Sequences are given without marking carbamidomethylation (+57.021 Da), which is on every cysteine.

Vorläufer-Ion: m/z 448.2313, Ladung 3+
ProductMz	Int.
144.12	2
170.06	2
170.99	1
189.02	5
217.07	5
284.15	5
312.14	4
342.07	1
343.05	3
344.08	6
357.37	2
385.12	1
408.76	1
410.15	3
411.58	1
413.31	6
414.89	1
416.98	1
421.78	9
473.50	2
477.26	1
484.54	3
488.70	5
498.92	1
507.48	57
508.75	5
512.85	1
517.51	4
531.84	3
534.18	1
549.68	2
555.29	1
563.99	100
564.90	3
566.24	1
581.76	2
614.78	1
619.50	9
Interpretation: DTINWFKQKY
Estimated confidence: high
Could also be: none
Formula: C64H91N15O17
Matched intensity: 66%
Cleavages seen: 3 of 9
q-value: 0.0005
Organism: Schizosaccharomyces pombe
Neutral mass: 1341.672 Da
Order not fixed by the main ion series: D1-T2, N4-Q8, K9-Y10
Peak labels:
189.02 → a2
217.07 → b2
312.14 → b3-H2O
507.48 → y7²⁺
517.51 → b8²⁺
563.99 → y8²⁺

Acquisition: Sample: Schizosaccharomyces pombe OY26. Recorded for this sample: strain: oy26; material: whole cell lysate; extract: in-gel digest with AspN. Proteins were cut into peptides with Asp-N. MS2 spectra: CID, acquired on LTQ Orbitrap Elite. Fragment tolerance: 0.5 m/z.